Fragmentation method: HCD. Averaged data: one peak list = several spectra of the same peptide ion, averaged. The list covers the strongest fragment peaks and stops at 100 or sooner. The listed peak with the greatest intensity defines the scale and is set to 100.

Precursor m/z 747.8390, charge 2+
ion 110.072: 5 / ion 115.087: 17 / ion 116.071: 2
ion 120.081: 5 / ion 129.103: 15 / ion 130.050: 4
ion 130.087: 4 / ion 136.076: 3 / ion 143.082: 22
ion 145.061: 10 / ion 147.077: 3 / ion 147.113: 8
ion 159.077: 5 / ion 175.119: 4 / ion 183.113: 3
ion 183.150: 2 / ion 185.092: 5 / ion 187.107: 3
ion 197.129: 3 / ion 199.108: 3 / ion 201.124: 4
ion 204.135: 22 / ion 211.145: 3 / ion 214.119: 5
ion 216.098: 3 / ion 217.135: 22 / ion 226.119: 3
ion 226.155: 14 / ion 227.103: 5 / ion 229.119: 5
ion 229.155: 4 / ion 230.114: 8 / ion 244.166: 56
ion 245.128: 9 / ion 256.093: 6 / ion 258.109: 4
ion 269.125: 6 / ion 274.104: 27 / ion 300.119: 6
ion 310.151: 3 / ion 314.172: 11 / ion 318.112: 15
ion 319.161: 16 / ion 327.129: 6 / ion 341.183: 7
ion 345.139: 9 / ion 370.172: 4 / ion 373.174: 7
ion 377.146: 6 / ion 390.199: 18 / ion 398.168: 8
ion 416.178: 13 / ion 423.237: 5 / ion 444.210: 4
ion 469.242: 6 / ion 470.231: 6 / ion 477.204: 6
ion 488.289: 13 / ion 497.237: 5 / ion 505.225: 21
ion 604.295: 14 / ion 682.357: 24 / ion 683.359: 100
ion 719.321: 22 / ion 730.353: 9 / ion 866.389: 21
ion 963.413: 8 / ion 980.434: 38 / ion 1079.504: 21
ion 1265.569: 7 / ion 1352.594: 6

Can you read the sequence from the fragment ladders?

A neutral mass of 1493.663 Da follows from the precursor at m/z 747.8390 with charge 2+.

Series: y; read from: C-terminus; start: water plus a proton (19.018):
y1 147.113: +128.095 = K
y2 204.135: +57.022 = G
y3 319.161: +115.026 = maybe D
y4 390.199: +71.038 = A
y5 505.225: +115.026 = D
y6 604.295: +99.070 = V
y7 719.321: +115.026 = D
y8 866.389: +147.068 = F
y9 980.434: +114.045 = N
y10 1079.504: +99.070 = V
y ion 1265.569: +186.065 = a mass that would fit W, or A + D, or E + G
y ion 1352.594: +87.025 = S
Intact peptide (MH+) less the final y ion: 142.08 = maybe A + A

b series, read from the N-terminus, beginning at a proton (1.007):
b2 143.082: +142.075 = maybe A + A
b3 230.114: +87.032 = S
b ion 416.178: +186.064 = a mass that would fit W, or A + D, or E + G

The steps fix <gap 142.075>S<gap 186.064>VNFDVDA<gap 115.026>GK, where a mass stands for residues that they leave open.

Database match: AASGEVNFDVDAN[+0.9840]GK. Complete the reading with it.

Gap 142.075 -> AA (142.074)
Gap 186.064 -> GE (186.064)
Gap 115.026 -> N[+0.9840] (115.027)
Calculated mass 1493.663 Da; observed 1493.663 Da.

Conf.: 99%
Explained peaks:
115.087: a2
120.081: F immonium
129.103: y1-H2O
130.087: y1-NH3
143.082: b2
147.113: y1
187.107: y2-NH3
204.135: y2
216.098: internal ASG
230.114: b3
256.093: internal SGE-H2O
269.125: b4-H2O
274.104: internal SGE
319.161: y3
345.139: internal ASGE
373.174: y4-NH3
377.146: internal NFD
390.199: y4
398.168: b5-H2O
416.178: b5
477.204: internal FDVD
497.237: b6-H2O
505.225: y5
604.295: y6
719.321: y7
866.389: y8
963.413: y9-NH3
980.434: y9
1079.504: y10
1265.569: y12
1352.594: y13